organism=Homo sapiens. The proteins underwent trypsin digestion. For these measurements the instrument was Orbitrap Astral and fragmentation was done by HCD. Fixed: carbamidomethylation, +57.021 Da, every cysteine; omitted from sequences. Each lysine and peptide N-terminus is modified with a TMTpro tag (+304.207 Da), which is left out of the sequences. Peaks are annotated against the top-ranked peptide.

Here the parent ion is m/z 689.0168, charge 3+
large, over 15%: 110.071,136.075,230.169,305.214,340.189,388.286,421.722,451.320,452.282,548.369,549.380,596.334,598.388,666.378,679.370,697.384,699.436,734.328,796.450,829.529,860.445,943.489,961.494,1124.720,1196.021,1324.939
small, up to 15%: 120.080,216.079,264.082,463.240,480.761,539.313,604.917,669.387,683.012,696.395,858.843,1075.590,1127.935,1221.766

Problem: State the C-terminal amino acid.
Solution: K = lysine.

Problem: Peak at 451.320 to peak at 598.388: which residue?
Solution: The residue mass of phenylalanine (F) is 147.068, which matches the gap of 147.068.

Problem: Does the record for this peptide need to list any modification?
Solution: No, there is none to report.

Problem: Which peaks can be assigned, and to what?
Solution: 451.320: y1 +K; 598.388: y2 +F; 699.436: y3 +T; 452.282: b1 +F; 539.313: b2 +S; 596.334: b3 +G; 697.384: b4 +T; 860.445: b5 +Y; 961.494: b6 +T; 796.450: y4-NH3; 679.370: b4-H2O; 943.489: b6-H2O; 669.387: a4; 683.012: precursor-H2O^3+; 120.080: Imm-F; 136.075: Imm-Y; 305.214: cleaved tag

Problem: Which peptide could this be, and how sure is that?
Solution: FSGTYTCMNTFK (firm)

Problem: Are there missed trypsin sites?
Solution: No missed cleavages.

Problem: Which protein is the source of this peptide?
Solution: Short-chain dehydrogenase/reductase 3 (DHRS3, O75911), residues 288 to 299.

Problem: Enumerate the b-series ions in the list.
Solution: b1, b2, b3, b4, b5 and b6.

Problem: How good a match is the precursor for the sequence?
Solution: theoretical_mz=689.0175; error=-1.0 ppm.